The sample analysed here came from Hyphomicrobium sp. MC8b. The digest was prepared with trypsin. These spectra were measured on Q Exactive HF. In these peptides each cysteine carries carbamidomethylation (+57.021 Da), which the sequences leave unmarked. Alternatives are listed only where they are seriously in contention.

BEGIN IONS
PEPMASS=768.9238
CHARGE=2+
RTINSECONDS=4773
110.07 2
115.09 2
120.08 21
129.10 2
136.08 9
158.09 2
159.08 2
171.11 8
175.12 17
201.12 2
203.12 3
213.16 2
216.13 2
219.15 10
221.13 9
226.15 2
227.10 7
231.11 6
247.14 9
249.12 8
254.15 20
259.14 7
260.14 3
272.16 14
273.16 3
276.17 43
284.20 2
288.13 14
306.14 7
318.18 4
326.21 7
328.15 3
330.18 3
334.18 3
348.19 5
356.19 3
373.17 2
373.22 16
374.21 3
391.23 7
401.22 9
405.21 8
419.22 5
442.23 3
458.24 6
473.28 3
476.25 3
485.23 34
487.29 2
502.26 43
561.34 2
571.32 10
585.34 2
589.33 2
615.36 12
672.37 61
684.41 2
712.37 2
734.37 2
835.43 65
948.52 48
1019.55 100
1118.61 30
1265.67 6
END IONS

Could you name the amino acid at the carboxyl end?
Arginine [R].

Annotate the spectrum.
120.08 (immonium F) | 136.08 (immonium Y) | 158.09 (y1-NH3) | 159.08 (internal GT) | 171.11 (b2) | 175.12 (y1) | 219.15 (internal FV-CO) | 221.13 (internal TF-CO) | 227.10 (internal PE) | 231.11 (internal TF-H2O) | 247.14 (internal FV) | 249.12 (internal TF) | 254.15 (b3-H2O) | 259.14 (y2-NH3) | 272.16 (b3) | 276.17 (y2) | 284.20 (internal VAL) | 288.13 (internal GTF-H2O) | 306.14 (internal GTF) | 318.18 (internal FVA) | 328.15 (internal PET) | 330.18 (internal TFV-H2O) | 334.18 (internal LYG) | 348.19 (internal TFV) | 391.23 (a4) | 401.22 (b4-H2O) | 405.21 (y3) | 419.22 (b4) | 485.23 (y4-NH3) | 502.26 (y4) | 561.34 (a6) | 571.32 (b6-H2O) | 589.33 (b6) | 672.37 (y6) | 684.41 (b7-H2O) | 835.43 (y7) | 948.52 (y8) | 1019.55 (y9) | 1118.61 (y10)

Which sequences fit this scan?
LGTFVALYGIPETR - 99%